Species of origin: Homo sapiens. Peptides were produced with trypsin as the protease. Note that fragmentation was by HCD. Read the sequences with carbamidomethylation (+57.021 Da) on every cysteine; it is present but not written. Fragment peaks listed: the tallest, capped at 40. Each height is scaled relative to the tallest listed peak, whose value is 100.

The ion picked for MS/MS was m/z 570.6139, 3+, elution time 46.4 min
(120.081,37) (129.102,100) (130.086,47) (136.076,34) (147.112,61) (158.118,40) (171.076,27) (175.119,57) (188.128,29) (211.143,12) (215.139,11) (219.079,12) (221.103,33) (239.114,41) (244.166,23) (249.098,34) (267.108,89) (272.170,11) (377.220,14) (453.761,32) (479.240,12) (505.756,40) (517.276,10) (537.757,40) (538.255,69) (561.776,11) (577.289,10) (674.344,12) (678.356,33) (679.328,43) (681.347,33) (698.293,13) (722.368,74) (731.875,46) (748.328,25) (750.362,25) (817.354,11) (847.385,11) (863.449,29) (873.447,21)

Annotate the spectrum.
y(1) 175.119; a(2) 239.114; b(2)-H2O 249.098; b(2) 267.108; y(9)(2+) 517.276; y(5) 679.328; y(13)(2+) 722.368; b(7) 748.328; y(6) 750.362; b(8) 847.385; y(7) 863.449

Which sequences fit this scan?
HEPPDTAVLAHETHR (confident, 99%)